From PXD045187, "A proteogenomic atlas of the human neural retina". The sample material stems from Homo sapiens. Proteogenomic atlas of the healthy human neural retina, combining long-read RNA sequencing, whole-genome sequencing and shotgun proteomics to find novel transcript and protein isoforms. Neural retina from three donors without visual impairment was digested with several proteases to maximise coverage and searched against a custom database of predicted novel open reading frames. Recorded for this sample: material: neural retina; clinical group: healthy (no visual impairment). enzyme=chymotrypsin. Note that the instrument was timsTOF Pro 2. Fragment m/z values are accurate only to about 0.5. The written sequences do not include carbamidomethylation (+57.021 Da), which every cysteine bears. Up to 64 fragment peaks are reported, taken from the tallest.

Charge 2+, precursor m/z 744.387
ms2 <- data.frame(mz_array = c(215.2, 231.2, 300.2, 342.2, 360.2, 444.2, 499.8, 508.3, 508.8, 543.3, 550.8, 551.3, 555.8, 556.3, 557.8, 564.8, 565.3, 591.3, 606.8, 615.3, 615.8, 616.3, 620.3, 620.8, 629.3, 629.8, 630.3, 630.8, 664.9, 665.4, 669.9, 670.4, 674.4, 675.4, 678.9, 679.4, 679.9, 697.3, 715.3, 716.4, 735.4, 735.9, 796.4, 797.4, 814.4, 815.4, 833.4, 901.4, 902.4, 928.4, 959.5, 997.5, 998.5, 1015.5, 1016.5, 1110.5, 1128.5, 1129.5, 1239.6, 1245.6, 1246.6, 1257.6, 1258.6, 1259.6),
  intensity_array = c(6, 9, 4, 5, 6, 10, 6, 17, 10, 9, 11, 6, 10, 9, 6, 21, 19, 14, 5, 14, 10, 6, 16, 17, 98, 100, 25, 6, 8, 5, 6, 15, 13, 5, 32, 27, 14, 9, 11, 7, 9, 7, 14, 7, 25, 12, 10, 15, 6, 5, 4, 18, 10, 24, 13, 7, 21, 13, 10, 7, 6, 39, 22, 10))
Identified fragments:
* 231.2 = y2 +VL
* 360.2 = y3 +E
* 674.4 = y7
* 1245.6 = y12
* 715.3 = b6
* 814.4 = b7 +V
* 901.4 = b8 +S
* 1015.5 = b10 +GG
* 508.3 = b10++
* 1128.5 = b11 +L
* 564.8 = b11++
* 1257.6 = b12 +E
* 629.3 = b12++
* 678.9 = b13++ +V
* 342.2 = y3-H2O
* 697.3 = b6-H2O
* 796.4 = b7-H2O
* 997.5 = b10-H2O
* 1110.5 = b11-H2O
* 1239.6 = b12-H2O
* 215.2 = a2
* 735.4 = prec-H2O++
* 675.4 = y7 isotope
* 716.4 = b6 isotope
* 815.4 = b7 isotope
* 902.4 = b8 isotope
* 1016.5 = b10 isotope
* 1129.5 = b11 isotope
* 1246.6 = y12 isotope
* 1258.6 = b12 isotope
First choice: ELSDNRVSGGLEVL 0.99
PTMs: none; Calculated mass: 1486.7627 Da; Matched intensity: 53%; Backbone bonds with an ion: 8 of 13; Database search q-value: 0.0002; Organism: Homo sapiens; Measured neutral mass: 1486.759 Da; Residues whose order the peaks leave open: E1-L2, S3-R6